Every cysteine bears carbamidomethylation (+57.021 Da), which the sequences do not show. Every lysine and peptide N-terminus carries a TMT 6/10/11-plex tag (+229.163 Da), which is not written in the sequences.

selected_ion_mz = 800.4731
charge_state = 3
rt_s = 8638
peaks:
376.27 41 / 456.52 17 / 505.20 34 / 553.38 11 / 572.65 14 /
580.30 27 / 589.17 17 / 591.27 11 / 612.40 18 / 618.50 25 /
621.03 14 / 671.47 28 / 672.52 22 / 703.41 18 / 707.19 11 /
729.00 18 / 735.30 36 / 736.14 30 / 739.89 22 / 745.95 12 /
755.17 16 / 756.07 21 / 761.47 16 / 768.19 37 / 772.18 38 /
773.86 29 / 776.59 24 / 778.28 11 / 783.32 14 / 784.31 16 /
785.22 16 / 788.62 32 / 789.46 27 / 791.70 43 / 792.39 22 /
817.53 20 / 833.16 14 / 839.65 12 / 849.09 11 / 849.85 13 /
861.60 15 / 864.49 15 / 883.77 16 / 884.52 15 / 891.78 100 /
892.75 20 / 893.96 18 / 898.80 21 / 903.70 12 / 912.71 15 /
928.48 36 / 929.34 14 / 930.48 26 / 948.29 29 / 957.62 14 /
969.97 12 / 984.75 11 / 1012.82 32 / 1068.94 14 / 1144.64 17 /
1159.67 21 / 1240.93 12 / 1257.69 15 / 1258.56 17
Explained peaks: y1 +K (376.27), y2 +E (505.20), y3 +L (618.50), y5 +QA (817.53), y6 +I (930.48), y8++ +NV (572.65), y9 +P (1240.93), y9++ (621.03), y14++ (883.77), b8 (1159.67), b8++ (580.30), b11++ +PNV (735.30), b12++ +I (791.70), b14++ +QA (891.78), b15++ +L (948.29), b16++ +E (1012.82), y4-H2O (671.47)
Shortlist: {"LYQGINQLPNVIQALEK": 0.99}
PTMs: only the fixed ones
Formula: C104[13C]8H185N25[15N]2O30
Monoisotopic mass: 2398.3990 Da
Precursor error: -0.6 ppm
Matched intensity: 38%
Backbone bonds with an ion: 8 of 16
Observed mass: 2398.397 Da
Order not fixed by the main ion series: L1-Q3, G4-L8, N10-V11, Q13-A14

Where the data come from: The sample analysed here came from Homo sapiens. Digest: trypsin. Fragment spectra were generated by CID and measured on Orbitrap Fusion. The fragment scans are low resolution (about ±0.5 m/z).